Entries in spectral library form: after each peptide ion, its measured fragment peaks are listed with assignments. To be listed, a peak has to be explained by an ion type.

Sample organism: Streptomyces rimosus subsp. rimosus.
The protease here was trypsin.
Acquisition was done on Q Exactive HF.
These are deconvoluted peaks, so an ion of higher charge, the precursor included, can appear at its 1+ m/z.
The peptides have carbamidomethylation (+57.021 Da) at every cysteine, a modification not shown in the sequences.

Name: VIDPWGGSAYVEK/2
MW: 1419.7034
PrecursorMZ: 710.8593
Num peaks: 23
102.056 7 imm E
129.103 22 y1-H2O
130.087 9 y1-NH3
136.076 24 imm Y
147.113 20 y1
159.092 29 imm W
185.093 17 int(DP-CO)
185.166 73 a2
213.088 14 int(DP)
213.160 32 b2
256.146 19 int(PW-CO)
258.145 9 y2-H2O
276.156 11 y2
284.141 17 int(PW)
328.187 19 b3
375.227 8 y3
399.165 5 int(DPW)
490.234 9 y9-NH3^2+
753.378 18 y7
810.401 77 y8
996.482 41 y9
1093.535 100 y10
1208.563 25 y11
Confidence: high

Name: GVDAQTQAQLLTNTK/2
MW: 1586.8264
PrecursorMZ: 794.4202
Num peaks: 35
129.103 76 a2
130.086 7 y1-NH3
147.113 23 y1
157.098 42 b2
159.076 13 int(DA-CO)
187.072 26 int(DA)
200.104 16 int(AQ)
212.104 11 int(QT-H2O)
230.114 13 int(QT)
248.161 17 y2
272.125 96 b3
315.131 20 int(DAQ)
315.167 17 a4
343.162 37 b4
345.178 9 y3-NH3
362.205 29 y3
429.213 8 int(AQTQ)
446.228 8 y4-NH3
463.253 76 y4
471.223 6 b5
572.273 6 b6
576.336 45 y5
614.343 9 y11-H2O^2+
689.422 40 y6
800.457 16 y7-NH3
817.483 24 y7
888.518 70 y8
998.567 8 y9-H2O
999.551 19 y9-NH3
1016.576 46 y9
1099.612 10 y10-H2O
1100.598 8 y10-NH3
1117.624 100 y10
1228.660 13 y11-NH3
1245.685 20 y11
Confidence: high

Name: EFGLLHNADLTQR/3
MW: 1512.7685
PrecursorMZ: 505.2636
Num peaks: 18
110.072 100 imm H
120.081 94 imm F
158.092 11 y1-NH3
175.120 59 y1
249.124 41 a2
259.109 29 b2-H2O
303.179 13 y2
404.225 43 y3
438.174 10 int(HNAD)
517.311 62 y4
619.342 18 y11^2+
632.337 28 y5
703.377 22 y6
793.399 13 b7-H2O
817.415 98 y7
937.457 20 y8-NH3
954.478 79 y8
1067.567 28 y9
Confidence: high